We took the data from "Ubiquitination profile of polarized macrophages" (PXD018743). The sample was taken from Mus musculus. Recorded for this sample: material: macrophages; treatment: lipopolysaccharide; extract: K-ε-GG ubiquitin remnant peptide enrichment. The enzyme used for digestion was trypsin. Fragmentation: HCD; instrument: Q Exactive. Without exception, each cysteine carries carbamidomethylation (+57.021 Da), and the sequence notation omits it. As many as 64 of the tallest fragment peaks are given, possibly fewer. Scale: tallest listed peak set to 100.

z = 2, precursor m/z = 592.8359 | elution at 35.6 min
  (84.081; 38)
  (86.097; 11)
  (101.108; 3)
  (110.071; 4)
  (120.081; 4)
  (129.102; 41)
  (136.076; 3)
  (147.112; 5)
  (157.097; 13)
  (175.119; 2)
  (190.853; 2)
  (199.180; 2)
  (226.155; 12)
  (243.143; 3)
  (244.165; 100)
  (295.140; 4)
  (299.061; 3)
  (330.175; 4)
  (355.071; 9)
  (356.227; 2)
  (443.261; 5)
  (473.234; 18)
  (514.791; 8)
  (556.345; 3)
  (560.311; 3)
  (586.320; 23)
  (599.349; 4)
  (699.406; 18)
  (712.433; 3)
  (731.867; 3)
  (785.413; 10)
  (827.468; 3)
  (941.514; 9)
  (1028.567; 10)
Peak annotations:
* 84.081 = immonium K-NH3
* 86.097 = immonium L/I
* 101.108 = immonium K
* 129.102 = a2
* 147.112 = y1
* 157.097 = b2
* 226.155 = y2-H2O
* 244.165 = y2
* 330.175 = int. SK[+114.0429]
* 356.227 = int. K[+114.0429]I
* 443.261 = int. SK[+114.0429]I
* 473.234 = y5
* 514.791 = y9++
* 556.345 = int. SK[+114.0429]IL
* 586.320 = y6
* 599.349 = b5
* 699.406 = y7
* 712.433 = b6
* 1028.567 = y9
Rank 1: GVSK[+114.0429]ILGGDPK
Conf.: almost certain
PTMs: a diglycine remnant of ubiquitin on K4
Monoisotopic mass: 1183.6561 Da
Precursor mass error: +1.0 ppm
Explained intensity: 84%
Bond coverage: 6 of 10
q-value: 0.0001
Protein match: WD repeat-containing protein 1 (Wdr1, O88342)
Residues: 18-28